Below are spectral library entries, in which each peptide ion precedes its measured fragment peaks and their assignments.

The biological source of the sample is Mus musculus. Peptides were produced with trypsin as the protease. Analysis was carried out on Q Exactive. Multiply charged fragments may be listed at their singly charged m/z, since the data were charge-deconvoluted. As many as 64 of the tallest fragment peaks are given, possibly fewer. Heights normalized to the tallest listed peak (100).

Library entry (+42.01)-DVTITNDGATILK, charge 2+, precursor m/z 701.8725
110.072	4	?
120.081	12	?
129.103	11	y1-H2O
130.065	17	?
130.086	5	y1-NH3
136.076	13	?
147.113	11	y1
159.092	56	?
165.054	4	?
171.113	5	?
172.116	8	?
175.120	4	?
182.081	16	?
187.144	11	?
188.071	9	?
193.097	8	?
201.124	8	?
205.097	5	?
215.139	6	?
216.098	6	?
217.137	33	?
221.092	4	?
229.118	5	a2
239.103	15	b2-H2O
245.132	20	?
260.197	10	y2
263.140	5	?
272.177	4	?
274.119	4	?
298.176	4	?
330.127	12	?
344.146	4	?
373.281	4	y3
443.213	5	?
474.330	5	y4
517.323	4	?
574.253	9	?
602.387	12	y6
615.251	4	?
620.278	8	?
637.305	8	?
650.326	4	?
655.302	5	?
687.340	5	?
717.421	9	y7
733.360	4	?
738.302	5	?
750.389	8	?
831.463	16	y8
847.405	7	?
848.392	16	?
859.386	11	?
865.415	36	?
932.505	33	y9
938.403	4	?
1006.485	5	?
1023.500	11	?
1034.475	11	?
1035.497	6	?
1041.491	5	?
1045.587	8	y10
1051.495	31	?
1146.633	7	y11
1402.750	100	prec
Confidence in the match: very strong, 99%